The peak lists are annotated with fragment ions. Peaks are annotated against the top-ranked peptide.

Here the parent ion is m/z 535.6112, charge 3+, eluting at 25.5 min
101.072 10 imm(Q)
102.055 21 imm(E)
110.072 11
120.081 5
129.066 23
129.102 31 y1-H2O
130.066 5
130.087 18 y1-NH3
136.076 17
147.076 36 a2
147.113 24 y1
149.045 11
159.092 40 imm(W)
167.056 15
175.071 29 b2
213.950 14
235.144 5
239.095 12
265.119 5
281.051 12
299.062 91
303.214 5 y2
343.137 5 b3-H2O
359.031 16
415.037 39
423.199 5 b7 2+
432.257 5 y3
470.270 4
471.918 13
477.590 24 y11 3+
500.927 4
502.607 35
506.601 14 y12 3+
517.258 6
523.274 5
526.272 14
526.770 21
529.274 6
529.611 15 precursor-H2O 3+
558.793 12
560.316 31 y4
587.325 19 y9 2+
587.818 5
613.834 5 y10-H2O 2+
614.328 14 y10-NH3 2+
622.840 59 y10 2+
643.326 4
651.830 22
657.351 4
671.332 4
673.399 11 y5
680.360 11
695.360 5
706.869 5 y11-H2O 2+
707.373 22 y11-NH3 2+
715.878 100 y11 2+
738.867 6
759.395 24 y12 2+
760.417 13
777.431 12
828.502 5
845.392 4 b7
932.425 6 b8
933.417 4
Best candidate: SSWARQESLQERK (99%)
Precursor error: +3.2 ppm | Residues whose order the peaks leave open: R5-E7

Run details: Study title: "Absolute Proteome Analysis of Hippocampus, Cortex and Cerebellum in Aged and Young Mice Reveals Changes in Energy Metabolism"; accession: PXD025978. Sample from Mus musculus. Protein cleavage by trypsin. The peptide ions were fragmented by HCD; the mass spectrometer was Q Exactive HF.